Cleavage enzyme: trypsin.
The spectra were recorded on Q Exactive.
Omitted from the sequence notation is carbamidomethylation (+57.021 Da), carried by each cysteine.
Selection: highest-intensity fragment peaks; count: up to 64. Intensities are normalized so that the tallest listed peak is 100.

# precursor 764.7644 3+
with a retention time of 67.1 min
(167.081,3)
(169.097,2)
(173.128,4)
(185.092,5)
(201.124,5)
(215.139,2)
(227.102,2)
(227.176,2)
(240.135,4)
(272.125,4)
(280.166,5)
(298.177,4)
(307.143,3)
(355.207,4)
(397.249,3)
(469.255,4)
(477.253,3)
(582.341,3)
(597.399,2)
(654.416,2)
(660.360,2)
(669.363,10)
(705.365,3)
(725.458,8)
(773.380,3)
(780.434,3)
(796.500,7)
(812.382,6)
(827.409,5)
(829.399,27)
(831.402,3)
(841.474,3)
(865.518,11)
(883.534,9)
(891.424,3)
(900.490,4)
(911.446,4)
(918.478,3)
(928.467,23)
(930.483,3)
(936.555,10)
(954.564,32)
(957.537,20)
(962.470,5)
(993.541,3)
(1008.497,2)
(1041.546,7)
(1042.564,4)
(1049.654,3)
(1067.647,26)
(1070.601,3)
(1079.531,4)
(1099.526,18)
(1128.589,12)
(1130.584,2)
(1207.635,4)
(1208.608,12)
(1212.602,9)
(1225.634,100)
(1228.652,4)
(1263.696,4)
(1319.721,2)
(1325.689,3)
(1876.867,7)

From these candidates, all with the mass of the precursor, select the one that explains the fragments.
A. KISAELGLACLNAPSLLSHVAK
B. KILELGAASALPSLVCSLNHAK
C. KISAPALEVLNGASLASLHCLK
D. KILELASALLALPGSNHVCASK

Answer: B
b and y ions matched to peaks: 1 for A, 16 for B, 0 for C and 1 for D.

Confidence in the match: 0.99
Fragment ions:
y3	355.207
y4	469.255
y5	582.341
y6	669.363
y7	829.399
y8	928.467
y9	1041.546
y10	1128.589
y11	1225.634
b5	597.399
b6	654.416
b7	725.458
b8	796.500
b9	883.534
b10	954.564
b11	1067.647
y2-NH3	201.124
y7-NH3	812.382
y8-NH3	911.446
y11-H2O	1207.635
y11-NH3	1208.608
b9-H2O	865.518
b10-H2O	936.555
b11-H2O	1049.654
internal-PS-H2O	167.081
internal-PS	185.092
internal-IL	227.176
internal-LPS-H2O	280.166
internal-LPS	298.177